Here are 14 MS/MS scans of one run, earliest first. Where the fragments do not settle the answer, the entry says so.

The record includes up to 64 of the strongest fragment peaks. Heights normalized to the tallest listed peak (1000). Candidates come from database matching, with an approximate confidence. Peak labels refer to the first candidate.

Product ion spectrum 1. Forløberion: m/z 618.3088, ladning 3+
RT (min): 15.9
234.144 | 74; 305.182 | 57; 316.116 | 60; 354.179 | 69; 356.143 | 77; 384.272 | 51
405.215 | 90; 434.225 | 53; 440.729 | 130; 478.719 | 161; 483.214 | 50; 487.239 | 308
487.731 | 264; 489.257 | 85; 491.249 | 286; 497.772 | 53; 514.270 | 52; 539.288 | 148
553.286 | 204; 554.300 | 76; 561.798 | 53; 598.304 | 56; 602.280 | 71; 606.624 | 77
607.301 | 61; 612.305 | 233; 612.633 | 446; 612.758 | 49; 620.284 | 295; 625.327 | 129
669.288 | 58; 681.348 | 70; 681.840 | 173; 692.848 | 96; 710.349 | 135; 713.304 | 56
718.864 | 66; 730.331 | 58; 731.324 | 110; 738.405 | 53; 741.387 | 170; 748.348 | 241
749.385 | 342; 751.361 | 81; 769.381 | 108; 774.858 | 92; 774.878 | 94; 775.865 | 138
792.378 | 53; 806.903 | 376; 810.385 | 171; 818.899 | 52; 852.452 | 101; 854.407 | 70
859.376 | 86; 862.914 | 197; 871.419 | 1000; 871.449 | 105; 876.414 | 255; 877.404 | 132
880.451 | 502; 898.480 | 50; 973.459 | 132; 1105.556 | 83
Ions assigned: no ion series assigned
Hits: not identified

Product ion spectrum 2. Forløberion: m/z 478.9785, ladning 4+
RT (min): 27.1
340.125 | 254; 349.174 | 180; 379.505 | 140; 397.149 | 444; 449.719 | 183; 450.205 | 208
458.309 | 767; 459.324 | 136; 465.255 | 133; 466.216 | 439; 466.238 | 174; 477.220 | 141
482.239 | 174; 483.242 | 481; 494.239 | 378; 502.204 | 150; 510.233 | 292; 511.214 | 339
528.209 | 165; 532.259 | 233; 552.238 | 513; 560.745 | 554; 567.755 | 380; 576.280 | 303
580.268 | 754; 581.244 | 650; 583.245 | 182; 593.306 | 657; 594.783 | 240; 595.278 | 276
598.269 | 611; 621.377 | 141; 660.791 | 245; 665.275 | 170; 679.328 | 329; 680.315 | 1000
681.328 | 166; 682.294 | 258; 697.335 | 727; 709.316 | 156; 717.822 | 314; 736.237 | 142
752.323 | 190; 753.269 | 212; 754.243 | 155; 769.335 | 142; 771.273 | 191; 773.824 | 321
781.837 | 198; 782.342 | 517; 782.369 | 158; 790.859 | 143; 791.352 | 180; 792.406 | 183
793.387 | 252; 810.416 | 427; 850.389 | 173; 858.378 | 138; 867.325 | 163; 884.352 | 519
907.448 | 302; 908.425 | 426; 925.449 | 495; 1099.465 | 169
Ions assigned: no ion series assigned
Hits: unassigned

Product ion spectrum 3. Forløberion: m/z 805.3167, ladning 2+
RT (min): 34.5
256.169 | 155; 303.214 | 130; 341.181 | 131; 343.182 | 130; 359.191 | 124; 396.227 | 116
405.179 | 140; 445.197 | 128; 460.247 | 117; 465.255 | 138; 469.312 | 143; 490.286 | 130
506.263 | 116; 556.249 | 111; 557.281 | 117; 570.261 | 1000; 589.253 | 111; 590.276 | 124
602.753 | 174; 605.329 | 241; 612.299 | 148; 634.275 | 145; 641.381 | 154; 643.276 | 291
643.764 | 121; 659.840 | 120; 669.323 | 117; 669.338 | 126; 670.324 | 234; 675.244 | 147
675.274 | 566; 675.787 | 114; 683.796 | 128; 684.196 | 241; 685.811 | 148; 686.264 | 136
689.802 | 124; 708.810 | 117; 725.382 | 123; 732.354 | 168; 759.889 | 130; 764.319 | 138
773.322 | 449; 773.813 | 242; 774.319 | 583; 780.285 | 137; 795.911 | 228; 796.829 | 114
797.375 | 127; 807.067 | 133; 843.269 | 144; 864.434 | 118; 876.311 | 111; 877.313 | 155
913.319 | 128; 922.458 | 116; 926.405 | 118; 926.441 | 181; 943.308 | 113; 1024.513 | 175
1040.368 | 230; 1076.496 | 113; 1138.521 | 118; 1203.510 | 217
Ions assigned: y(3)-CH4SO at 359.191, y(3)-H2O at 405.179, y(4) at 570.261, y(5)-CH4SO at 605.329, y(10)-CH4SO^2 at 643.276, y(5) at 669.323, y(10)^2 at 675.274, b(5) at 684.196, y(6) at 797.375, y(7) at 926.441, b(8) at 1040.368
Hits:
1. MEMEM[Dioxidation]EQVFEM[Oxidation]K (prob. 0.20)
2. MEM[Dioxidation]EMEQVFEM[Oxidation]K (prob. 0.15)
3. something unlisted (prob. 0.65)

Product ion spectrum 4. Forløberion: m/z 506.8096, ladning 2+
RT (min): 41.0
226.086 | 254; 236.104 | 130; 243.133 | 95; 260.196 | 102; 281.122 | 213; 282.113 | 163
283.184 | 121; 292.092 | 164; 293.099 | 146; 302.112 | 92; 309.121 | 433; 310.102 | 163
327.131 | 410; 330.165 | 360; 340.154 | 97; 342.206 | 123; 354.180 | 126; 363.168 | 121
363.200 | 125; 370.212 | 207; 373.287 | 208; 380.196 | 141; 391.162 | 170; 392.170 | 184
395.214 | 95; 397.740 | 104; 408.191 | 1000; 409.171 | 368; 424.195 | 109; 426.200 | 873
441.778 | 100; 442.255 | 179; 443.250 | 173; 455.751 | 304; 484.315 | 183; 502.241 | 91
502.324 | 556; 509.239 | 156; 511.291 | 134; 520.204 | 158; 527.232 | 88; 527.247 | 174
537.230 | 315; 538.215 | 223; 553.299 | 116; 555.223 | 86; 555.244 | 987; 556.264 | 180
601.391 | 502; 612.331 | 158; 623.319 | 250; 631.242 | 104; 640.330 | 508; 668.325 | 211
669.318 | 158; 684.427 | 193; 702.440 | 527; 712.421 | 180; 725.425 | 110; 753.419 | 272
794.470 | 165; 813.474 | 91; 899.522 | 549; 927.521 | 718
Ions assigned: y(2) at 260.196, TVE internal at 330.165, VEI internal at 342.206, y(3) at 373.287, TVEI internal at 443.250, y(4)-H2O at 484.315, y(4) at 502.324, b(5) at 511.291, y(5) at 601.391, b(6) at 640.330, y(6)-H2O at 684.427, y(6) at 702.440, a(7) at 725.425, b(7) at 753.419, y(7)-NH3 at 813.474, y(8) at 899.522
Hits:
1. IS[Dehydrated]QTVEILK (prob. 0.85)
2. something unlisted (prob. 0.15)
PTMs: dehydration on S2
Precursor error: +8.1 ppm
Bonds covered: 6 of 8
Taxon: Homo sapiens

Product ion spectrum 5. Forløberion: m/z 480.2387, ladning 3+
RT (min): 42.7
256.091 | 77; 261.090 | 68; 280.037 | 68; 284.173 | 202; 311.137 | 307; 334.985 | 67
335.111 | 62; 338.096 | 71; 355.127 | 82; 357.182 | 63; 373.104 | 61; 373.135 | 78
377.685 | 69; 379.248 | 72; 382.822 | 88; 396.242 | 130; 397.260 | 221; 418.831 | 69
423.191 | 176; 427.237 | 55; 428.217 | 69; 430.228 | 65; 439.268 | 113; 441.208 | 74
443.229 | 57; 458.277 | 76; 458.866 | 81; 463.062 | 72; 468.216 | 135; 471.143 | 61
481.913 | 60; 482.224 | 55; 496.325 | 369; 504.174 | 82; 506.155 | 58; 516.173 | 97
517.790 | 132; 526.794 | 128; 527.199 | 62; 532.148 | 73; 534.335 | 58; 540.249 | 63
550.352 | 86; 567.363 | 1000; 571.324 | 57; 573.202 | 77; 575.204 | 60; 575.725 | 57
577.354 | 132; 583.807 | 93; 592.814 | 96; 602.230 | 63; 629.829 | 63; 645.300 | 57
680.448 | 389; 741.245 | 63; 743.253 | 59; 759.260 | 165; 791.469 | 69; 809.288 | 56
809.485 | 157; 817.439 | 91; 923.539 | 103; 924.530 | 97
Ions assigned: b(3) at 256.091, ME internal at 261.090, y(2) at 284.173, ENE-H2O internal at 355.127, ENE internal at 373.135, y(3)-H2O at 379.248, y(7)-H2O^2 at 396.242, y(3) at 397.260, NEIA internal at 428.217, y(12)^3 at 443.229, y(4) at 496.325, MENE internal at 504.174, b(5) at 516.173, y(9)-H2O^2 at 517.790, y(9)^2 at 526.794, y(5) at 567.363, y(10)-NH3^2 at 583.807, y(6) at 680.448, b(7)-H2O at 741.245, b(7) at 759.260, y(7)-H2O at 791.469, y(7) at 809.485, y(8) at 923.539
Hits:
1. [Glu->pyro-Glu]-EGSMENEIAVLHK (prob. 0.70)
2. something unlisted (prob. 0.30)

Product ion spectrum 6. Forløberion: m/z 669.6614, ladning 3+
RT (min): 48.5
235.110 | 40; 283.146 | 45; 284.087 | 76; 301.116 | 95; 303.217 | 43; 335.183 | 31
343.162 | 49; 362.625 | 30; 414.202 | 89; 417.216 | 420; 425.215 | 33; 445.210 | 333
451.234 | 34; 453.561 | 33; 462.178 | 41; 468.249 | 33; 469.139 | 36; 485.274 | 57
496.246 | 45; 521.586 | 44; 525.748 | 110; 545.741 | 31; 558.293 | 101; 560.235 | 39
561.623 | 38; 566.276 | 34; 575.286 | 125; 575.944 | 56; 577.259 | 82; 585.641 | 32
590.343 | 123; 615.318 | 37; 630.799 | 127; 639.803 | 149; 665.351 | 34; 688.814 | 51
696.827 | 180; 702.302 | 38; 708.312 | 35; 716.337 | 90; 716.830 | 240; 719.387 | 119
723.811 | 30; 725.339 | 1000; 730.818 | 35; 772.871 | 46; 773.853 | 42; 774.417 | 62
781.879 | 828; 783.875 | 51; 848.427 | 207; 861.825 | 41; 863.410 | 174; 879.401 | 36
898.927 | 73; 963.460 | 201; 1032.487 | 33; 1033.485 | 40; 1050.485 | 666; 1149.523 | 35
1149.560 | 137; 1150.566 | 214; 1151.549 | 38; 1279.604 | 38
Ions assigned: AY internal at 235.110, GNE internal at 301.116, y(2) at 303.217, NEV internal at 343.162, LGNE internal at 414.202, a(4) at 417.216, b(4) at 445.210, y(8)^2 at 525.748, b(5) at 558.293, y(9)-H2O^2 at 566.276, y(9)^2 at 575.286, y(14)^3 at 575.944, y(4) at 590.343, b(6) at 615.318, y(10)-H2O^2 at 630.799, y(10)^2 at 639.803, y(11)^2 at 696.827, y(12)-H2O^2 at 716.337, y(12)-NH3^2 at 716.830, y(5) at 719.387, y(12)^2 at 725.339, y(13)-H2O^2 at 772.871, y(13)^2 at 781.879, y(6) at 848.427, y(14)^2 at 863.410, y(15)^2 at 898.927, y(7) at 963.460, y(8)-H2O at 1032.487, y(8)-H2O 13C at 1033.485, y(8) at 1050.485, y(9) at 1149.560
Hits:
1. [Glu->pyro-Glu]-EVAYLGNEVSDEEC[Propionamide]LKR (prob. 0.75)
2. something unlisted (prob. 0.25)

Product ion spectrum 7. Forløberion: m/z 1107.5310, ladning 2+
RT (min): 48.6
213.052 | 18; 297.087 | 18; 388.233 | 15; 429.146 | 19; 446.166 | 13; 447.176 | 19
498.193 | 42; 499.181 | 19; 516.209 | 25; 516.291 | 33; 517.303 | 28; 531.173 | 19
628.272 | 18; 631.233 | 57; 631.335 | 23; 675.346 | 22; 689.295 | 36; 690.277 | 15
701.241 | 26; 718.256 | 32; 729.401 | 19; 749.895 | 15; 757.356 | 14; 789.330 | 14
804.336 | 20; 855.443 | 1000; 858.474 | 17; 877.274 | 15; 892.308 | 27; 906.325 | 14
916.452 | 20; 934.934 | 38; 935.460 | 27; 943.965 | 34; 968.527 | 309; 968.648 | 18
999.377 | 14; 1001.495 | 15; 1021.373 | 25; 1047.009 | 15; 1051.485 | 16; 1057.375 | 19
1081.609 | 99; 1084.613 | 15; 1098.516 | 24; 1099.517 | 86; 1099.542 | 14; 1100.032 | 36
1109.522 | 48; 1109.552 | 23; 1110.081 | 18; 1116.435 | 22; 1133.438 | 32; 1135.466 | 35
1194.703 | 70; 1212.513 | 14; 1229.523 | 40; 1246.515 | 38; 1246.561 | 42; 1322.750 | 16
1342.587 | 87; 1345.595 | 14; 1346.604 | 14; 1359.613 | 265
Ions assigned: y(3) at 388.233, b(5)-H2O at 498.193, b(5)-NH3 at 499.181, b(5) at 516.209, y(4) at 516.291, b(6) at 631.233, b(7)-NH3 at 701.241, b(7) at 718.256, y(7) at 855.443, b(8) at 892.308, y(8) at 968.527, y(9) at 1081.609, prec-H2O^2 at 1098.516, b(10)-NH3 at 1116.435, b(10) at 1133.438, y(10) at 1194.703, b(11)-NH3 at 1229.523, b(11) at 1246.515, y(11) at 1322.750, b(12)-NH3 at 1342.587, b(12) at 1359.613
Hits:
1. NTNDAN[Deamidated]SC[Propionamide]QIIIPQNQVNR (prob. 0.95)
PTMs: deamidation on N6 and propionamide on C8
Precursor error: -0.9 ppm
Bonds covered: 10 of 18

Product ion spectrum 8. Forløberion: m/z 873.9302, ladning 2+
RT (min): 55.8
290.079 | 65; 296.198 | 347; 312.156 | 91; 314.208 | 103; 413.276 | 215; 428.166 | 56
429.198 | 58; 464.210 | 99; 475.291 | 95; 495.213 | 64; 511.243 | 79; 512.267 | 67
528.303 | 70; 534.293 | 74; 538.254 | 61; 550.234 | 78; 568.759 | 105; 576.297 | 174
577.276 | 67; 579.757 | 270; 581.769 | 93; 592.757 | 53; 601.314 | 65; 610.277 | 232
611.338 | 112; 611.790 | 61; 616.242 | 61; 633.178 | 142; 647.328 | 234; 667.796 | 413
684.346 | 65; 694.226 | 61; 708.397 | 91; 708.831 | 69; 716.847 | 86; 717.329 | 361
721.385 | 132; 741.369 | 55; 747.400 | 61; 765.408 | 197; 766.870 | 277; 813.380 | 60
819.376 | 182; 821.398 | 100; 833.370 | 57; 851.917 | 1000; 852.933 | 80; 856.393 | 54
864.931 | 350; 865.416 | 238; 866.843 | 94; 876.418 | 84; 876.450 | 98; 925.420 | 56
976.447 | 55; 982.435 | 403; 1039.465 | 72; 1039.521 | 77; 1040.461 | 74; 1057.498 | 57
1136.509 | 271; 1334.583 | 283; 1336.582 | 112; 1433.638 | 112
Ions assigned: b(3)-H2O at 296.198, b(3) at 314.208, b(4) at 413.276, b(5) at 528.303, y(10)^2 at 568.759, y(4) at 576.297, y(11)^2 at 610.277, b(6) at 611.338, y(5) at 647.328, y(12)^2 at 667.796, b(7) at 708.397, y(13)^2 at 717.329, b(8)-H2O at 747.400, b(8) at 765.408, y(14)^2 at 766.870, y(7) at 819.376, prec-H2O^2 at 864.931, prec-NH3^2 at 865.416, y(8) at 982.435, y(9) at 1039.465, y(9) 13C at 1040.461, y(10) at 1136.509, y(12) at 1334.583, y(13) at 1433.638
Hits:
1. LTVVDT[Dehydrated]PGYGDAINC[Propionamide]R (prob. 0.90)
PTMs: dehydration on T6 and propionamide on C15
Precursor error: +3.0 ppm
Bonds covered: 10 of 15
Taxon: Homo sapiens

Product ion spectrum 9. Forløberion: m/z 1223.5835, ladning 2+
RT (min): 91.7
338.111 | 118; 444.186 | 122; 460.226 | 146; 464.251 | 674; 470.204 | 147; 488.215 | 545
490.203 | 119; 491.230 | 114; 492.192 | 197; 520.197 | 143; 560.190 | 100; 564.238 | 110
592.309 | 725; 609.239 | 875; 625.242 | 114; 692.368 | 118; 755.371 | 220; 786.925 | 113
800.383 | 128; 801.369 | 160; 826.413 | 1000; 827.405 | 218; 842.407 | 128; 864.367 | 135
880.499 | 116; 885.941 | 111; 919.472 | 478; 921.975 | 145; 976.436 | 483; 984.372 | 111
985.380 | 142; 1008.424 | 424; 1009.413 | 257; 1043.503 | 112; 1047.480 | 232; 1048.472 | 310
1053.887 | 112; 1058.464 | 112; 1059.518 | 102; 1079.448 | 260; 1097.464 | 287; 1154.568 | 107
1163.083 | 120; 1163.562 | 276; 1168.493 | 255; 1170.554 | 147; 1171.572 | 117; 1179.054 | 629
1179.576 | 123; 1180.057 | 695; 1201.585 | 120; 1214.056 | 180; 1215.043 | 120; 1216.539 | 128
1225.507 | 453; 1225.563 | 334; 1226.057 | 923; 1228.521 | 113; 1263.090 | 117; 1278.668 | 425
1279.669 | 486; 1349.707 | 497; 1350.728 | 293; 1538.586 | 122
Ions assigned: y(4) at 464.251, y(5) at 592.309, b(5) at 609.239, y(6) at 755.371, y(7) at 826.413, y(16)^2 at 919.472, b(8) at 984.372, b(9)-H2O at 1079.448, b(9) at 1097.464, b(10) at 1168.493, y(11) at 1278.668, y(11) 13C at 1279.669, y(12) at 1349.707
Hits:
1. [Formyl]-TFC[Propionamide]GTPDYIAPEIIAYQPYGK (prob. 0.25)
2. TFC[Propionamide]GT[Formyl]PDYIAPEIIAYQPYGK (prob. 0.05)
3. T[Formyl]FC[Propionamide]GTPDYIAPEIIAYQPYGK (prob. 0.05)
4. something unlisted (prob. 0.65)

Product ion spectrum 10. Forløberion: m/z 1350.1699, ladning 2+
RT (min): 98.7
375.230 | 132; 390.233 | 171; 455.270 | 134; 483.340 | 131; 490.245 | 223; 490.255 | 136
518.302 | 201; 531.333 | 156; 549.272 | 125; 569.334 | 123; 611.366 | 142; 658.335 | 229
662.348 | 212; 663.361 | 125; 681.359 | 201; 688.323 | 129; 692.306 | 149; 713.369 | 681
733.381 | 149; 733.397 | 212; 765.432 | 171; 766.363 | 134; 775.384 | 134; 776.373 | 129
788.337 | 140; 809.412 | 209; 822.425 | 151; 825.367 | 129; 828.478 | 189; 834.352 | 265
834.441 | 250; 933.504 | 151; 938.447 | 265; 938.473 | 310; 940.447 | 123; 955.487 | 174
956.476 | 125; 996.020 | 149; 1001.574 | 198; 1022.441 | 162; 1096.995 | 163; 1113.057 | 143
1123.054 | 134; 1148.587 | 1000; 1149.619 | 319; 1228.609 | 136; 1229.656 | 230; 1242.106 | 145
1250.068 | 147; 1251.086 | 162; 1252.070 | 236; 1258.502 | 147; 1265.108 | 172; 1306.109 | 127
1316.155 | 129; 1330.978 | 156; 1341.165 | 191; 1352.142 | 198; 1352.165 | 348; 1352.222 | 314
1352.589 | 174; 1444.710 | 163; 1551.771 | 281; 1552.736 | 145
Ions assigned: y(3) at 375.230, b(3) at 390.233, b(4) at 518.302, y(4) at 549.272, y(5) at 662.348, b(5)-H2O at 663.361, b(5) at 681.359, y(6) at 733.397, y(13)^2 at 776.373, b(6) at 809.412, y(7) at 834.441, y(8) at 933.504, b(7) at 938.473, b(9) at 1148.587, b(10)-NH3 at 1228.609, prec-H2O^2 at 1341.165
Hits:
1. YLLQYQEPIPC[Trioxidation]EQLVTALC[Propionamide]DIK (prob. 0.80)
2. something unlisted (prob. 0.20)

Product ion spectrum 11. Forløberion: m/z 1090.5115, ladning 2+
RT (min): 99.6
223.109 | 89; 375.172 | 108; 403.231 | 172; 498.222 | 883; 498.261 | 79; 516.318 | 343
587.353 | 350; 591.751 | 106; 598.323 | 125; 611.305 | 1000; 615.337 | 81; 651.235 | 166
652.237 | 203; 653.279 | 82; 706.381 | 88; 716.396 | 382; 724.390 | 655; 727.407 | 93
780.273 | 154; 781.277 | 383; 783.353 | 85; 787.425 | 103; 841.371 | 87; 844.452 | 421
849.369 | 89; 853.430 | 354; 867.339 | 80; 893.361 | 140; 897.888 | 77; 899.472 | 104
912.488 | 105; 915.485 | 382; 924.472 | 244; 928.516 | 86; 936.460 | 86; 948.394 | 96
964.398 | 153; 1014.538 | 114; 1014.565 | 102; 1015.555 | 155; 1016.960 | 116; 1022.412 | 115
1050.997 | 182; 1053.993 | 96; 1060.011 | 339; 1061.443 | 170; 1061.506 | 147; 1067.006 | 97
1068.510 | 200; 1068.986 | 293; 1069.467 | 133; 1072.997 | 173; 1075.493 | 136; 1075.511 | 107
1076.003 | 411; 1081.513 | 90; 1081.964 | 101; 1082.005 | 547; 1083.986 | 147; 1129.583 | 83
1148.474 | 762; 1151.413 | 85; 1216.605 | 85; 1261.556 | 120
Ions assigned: y(3) at 403.231, y(4) at 516.318, y(5) at 587.353, b(6) at 651.235, y(6) at 716.396, b(7) at 780.273, y(7) at 787.425, y(8) at 844.452, y(16)^2 at 849.369, b(8) at 893.361, y(9) at 915.485, b(9) at 964.398, y(10) at 1014.565, prec-H2O^2 at 1081.513, prec-NH3^2 at 1082.005, y(11) at 1129.583, y(12) at 1216.605
Hits:
1. ALINADELASDVAGAEALLDR, carrying an iron(III) ion in place of three protons (+52.911 Da) at an undetermined site (prob. 0.90)
Taxon: Homo sapiens

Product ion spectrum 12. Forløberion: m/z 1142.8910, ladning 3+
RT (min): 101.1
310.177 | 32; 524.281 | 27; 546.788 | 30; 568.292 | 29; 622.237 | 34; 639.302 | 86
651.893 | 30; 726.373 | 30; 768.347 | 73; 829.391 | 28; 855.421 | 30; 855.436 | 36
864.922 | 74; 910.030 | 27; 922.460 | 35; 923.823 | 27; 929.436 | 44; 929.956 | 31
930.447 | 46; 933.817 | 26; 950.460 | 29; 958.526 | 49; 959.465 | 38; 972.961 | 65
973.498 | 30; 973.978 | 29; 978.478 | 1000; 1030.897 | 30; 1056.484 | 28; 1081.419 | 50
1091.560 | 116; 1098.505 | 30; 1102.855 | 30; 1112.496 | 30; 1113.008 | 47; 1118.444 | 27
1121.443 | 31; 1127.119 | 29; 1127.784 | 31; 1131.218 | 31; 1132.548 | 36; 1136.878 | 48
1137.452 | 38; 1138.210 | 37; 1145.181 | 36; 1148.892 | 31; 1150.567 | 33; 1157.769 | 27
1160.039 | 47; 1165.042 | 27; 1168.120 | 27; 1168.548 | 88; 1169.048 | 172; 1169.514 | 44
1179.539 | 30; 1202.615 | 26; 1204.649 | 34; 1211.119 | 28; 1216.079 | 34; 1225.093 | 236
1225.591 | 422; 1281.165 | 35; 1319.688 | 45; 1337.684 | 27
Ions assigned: y(2) at 310.177, y(4) at 524.281, y(5) at 639.302, y(6) at 768.347, b(16)-NH3^2 at 855.421, b(17)^2 at 929.436, y(16)^2 at 950.460, b(18)^2 at 972.961, y(8) at 978.478, y(9) at 1091.560, prec-H2O^3 at 1136.878, b(21)-NH3^2 at 1160.039, b(21)^2 at 1168.548, b(21)^2 13C at 1169.048, y(10) at 1204.649, b(22)-H2O^2 at 1216.079, b(22)^2 at 1225.093, b(22)^2 13C at 1225.591, y(11) at 1319.688
Hits:
1. GFDPSSPVLHELTFQAMSYDLLPIEN[Deamidated]DVYK (prob. 0.85)
2. something unlisted (prob. 0.15)
PTMs: deamidation on N26
Precursor error: +3.9 ppm
Bonds covered: 11 of 29
Taxon: Homo sapiens

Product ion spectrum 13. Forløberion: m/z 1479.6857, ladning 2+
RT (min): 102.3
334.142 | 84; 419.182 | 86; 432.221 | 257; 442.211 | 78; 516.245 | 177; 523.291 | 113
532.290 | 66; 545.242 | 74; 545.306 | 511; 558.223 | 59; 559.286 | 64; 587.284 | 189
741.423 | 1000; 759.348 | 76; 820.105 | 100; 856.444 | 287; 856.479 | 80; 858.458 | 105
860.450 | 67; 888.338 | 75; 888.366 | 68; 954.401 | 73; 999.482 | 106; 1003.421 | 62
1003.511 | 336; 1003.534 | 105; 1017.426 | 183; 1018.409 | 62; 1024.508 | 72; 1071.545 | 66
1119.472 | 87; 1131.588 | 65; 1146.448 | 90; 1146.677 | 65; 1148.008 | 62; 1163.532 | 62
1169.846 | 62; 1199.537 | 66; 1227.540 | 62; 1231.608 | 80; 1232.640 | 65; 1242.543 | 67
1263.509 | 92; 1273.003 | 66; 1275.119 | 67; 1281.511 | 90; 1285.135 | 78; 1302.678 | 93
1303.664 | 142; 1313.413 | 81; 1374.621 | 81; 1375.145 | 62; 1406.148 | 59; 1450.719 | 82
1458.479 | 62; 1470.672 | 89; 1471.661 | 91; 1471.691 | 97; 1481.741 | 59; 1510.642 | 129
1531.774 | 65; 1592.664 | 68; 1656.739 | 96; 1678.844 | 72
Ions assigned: y(3) at 432.221, b(5) at 516.245, y(4) at 545.306, a(6) at 559.286, b(6) at 587.284, y(6) at 741.423, b(8) at 759.348, y(7) at 856.444, b(9) at 888.366, y(8) at 1003.511, b(10) at 1017.426, y(10) at 1231.608, b(12)-H2O at 1263.509, b(12) at 1281.511, y(11) at 1302.678, y(25)-H2O^2 at 1406.148, prec-H2O^2 at 1470.672, y(13)-NH3 at 1531.774, b(15) at 1656.739
Hits:
1. [Formyl]-TVGMVAGDEETYEVFADLFDPVIQER (prob. 0.80)
2. something unlisted (prob. 0.20)

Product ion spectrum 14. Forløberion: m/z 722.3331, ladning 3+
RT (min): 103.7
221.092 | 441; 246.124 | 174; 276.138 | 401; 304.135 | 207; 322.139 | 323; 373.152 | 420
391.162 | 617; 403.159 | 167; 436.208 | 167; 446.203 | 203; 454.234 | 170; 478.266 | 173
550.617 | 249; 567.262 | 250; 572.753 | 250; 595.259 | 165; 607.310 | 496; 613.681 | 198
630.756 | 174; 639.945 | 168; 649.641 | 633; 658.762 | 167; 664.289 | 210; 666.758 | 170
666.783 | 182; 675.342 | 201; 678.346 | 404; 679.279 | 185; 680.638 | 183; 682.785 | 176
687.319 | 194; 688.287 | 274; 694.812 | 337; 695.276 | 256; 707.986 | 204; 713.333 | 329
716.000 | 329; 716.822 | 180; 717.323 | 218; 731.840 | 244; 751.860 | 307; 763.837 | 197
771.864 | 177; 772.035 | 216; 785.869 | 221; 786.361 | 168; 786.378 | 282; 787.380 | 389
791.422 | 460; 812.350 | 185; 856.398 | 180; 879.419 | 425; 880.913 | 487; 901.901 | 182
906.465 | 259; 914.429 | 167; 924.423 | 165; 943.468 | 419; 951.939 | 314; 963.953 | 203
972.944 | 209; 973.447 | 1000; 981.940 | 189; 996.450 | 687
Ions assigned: b(2) at 221.092, b(3)-H2O at 304.135, b(3) at 322.139, b(4)-H2O at 391.162, TSWA internal at 446.203, y(4) at 478.266, b(5) at 595.259, y(5) at 607.310, y(6) at 678.346, y(15)^2 at 785.869, y(7) at 791.422, y(18)-H2O^2 at 963.953, y(18)^2 at 972.944
Hits:
1. GYTSWAIGLSVADLAESIMK plus an iron(III) ion in place of three protons (+52.911 Da), site not determined (prob. 0.40)
2. something unlisted (prob. 0.60)

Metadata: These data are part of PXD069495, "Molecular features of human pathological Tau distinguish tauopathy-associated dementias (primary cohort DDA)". Taxonomy: Homo sapiens. Experimental condition: material: cerebral cortex; clinical group: chronic traumatic encephalopathy; extract: sarkosyl-insoluble fraction. Enzyme: trypsin. MS/MS acquired on timsTOF Pro.